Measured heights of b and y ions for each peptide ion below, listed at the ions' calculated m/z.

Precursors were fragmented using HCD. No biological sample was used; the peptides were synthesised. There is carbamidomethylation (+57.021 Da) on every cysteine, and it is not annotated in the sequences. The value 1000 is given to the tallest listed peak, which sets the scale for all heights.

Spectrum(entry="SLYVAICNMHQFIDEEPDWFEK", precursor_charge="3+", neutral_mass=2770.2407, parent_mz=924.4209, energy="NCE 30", data=[(1454.647, 210, "y11"), (1307.579, 120, "y10"), (1286.070, 320, "y20 2+"), (1204.538, 370, "y19 2+"), (1194.495, 390, "y9"), (1155.004, 1000, "y18 2+"), (1119.485, 520, "y17 2+"), (1079.468, 230, "y8"), (1062.943, 520, "y16 2+"), (982.928, 90, "y15 2+"), (950.425, 130, "y7"), (860.386, 240, "y13 2+"), (821.383, 820, "y6"), (609.303, 460, "y4"), (534.292, 80, "b5"), (423.224, 380, "y3"), (364.187, 830, "b3"), (276.155, 130, "y2"), (201.123, 640, "b2"), (147.113, 130, "y1")])

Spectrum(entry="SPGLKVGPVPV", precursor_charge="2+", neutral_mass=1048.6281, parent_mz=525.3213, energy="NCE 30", data=[(865.551, 30, "y9"), (835.504, 470, "b9"), (808.529, 20, "y8"), (736.435, 20, "b8"), (695.445, 20, "y7"), (639.382, 30, "b7"), (582.361, 40, "b6"), (483.293, 30, "b5"), (481.805, 20, "y10 2+"), (466.782, 20, "b10 2+"), (418.255, 10, "b9 2+"), (368.721, 30, "b8 2+"), (355.198, 20, "b4"), (242.114, 20, "b3"), (215.139, 1000, "y2"), (185.092, 30, "b2")])

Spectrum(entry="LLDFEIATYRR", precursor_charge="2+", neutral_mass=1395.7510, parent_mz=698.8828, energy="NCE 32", data=[(1222.647, 50, "b10"), (1170.590, 40, "y9"), (1055.563, 20, "y8"), (908.495, 30, "y7"), (779.452, 70, "y6"), (731.397, 10, "b6"), (666.368, 90, "y5"), (642.341, 110, "y10 2+"), (618.313, 70, "b5"), (595.331, 40, "y4"), (585.799, 170, "y9 2+"), (528.285, 1000, "y8 2+"), (494.283, 20, "y3"), (489.271, 20, "b4"), (454.751, 30, "y7 2+"), (390.230, 150, "y6 2+"), (342.202, 190, "b3"), (333.688, 10, "y5 2+"), (331.220, 10, "y2"), (227.175, 110, "b2"), (175.119, 260, "y1")])

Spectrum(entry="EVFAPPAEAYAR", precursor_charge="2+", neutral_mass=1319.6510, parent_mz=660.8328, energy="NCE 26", data=[(1092.547, 130, "y10"), (945.479, 140, "y9"), (874.442, 1000, "y8"), (777.389, 140, "y7"), (680.336, 10, "y6"), (609.299, 10, "y5"), (546.777, 10, "y10 2+"), (480.257, 20, "y4"), (473.243, 30, "y9 2+"), (447.224, 120, "b4"), (437.725, 1000, "y8 2+"), (389.198, 20, "y7 2+"), (376.187, 260, "b3"), (229.118, 200, "b2")])

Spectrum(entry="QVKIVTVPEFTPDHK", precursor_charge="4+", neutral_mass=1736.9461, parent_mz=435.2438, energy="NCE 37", data=[(970.463, 50, "y8"), (873.410, 200, "y7"), (768.498, 50, "b7"), (744.367, 270, "y6"), (669.429, 140, "b6"), (597.299, 220, "y5"), (568.382, 40, "b5"), (496.251, 900, "y4"), (485.735, 150, "y8 2+"), (469.313, 120, "b4"), (399.199, 150, "y3"), (356.229, 30, "b3"), (324.159, 70, "y8 3+"), (284.172, 1000, "y2"), (248.629, 50, "y4 2+"), (228.134, 60, "b2"), (147.113, 430, "y1"), (142.589, 20, "y2 2+")])

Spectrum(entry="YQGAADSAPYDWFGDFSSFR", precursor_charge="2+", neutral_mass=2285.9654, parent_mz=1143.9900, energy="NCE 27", data=[(1995.851, 60, "y18"), (1867.792, 70, "y16"), (1796.755, 80, "y15"), (1681.728, 140, "y14"), (1594.696, 130, "y13"), (1523.659, 1000, "y12"), (1426.606, 30, "y11"), (1325.543, 20, "b12"), (1263.543, 100, "y10"), (1148.516, 200, "y9"), (1139.464, 30, "b11"), (1024.437, 10, "b10"), (998.429, 30, "y18 2+"), (962.437, 180, "y8"), (815.368, 210, "y7"), (797.852, 20, "y13 2+"), (764.321, 200, "b8"), (762.333, 60, "y12 2+"), (758.347, 40, "y6"), (693.284, 70, "b7"), (643.320, 140, "y5"), (606.252, 100, "b6"), (496.251, 80, "y4"), (491.225, 50, "b5"), (420.188, 80, "b4"), (409.219, 70, "y3"), (349.151, 110, "b3"), (322.187, 40, "y2"), (292.129, 210, "b2"), (175.119, 40, "y1")])

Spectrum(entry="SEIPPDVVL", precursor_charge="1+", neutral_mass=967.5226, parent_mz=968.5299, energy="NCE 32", data=[(837.435, 40, "b8"), (752.455, 20, "y7"), (738.367, 60, "b7"), (639.371, 1000, "y6"), (542.318, 50, "y5"), (427.219, 20, "b4"), (330.166, 20, "b3"), (217.082, 40, "b2")])

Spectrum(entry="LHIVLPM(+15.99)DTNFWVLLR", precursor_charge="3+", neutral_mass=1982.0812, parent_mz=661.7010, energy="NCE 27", data=[(1407.709, 20, "y11"), (1297.661, 170, "b11"), (1163.621, 240, "y9"), (1150.593, 200, "b10"), (1048.594, 150, "y8"), (1036.550, 90, "b9"), (947.546, 670, "y7"), (935.502, 150, "b8"), (848.450, 40, "b14 2+"), (833.503, 540, "y6"), (820.475, 140, "b7"), (791.908, 100, "b13 2+"), (760.900, 40, "y12 2+"), (742.374, 170, "b12 2+"), (704.358, 600, "y11 2+"), (686.435, 990, "y5"), (673.440, 40, "b6"), (649.334, 410, "b11 2+"), (576.387, 1000, "b5"), (518.778, 240, "b9 2+"), (500.355, 750, "y4"), (468.255, 90, "b8 2+"), (463.303, 410, "b4"), (417.255, 40, "y6 2+"), (410.741, 120, "b7 2+"), (401.287, 530, "y3"), (364.234, 300, "b3"), (343.721, 40, "y5 2+"), (337.223, 210, "b6 2+"), (288.203, 200, "y2"), (251.150, 430, "b2"), (175.119, 210, "y1")])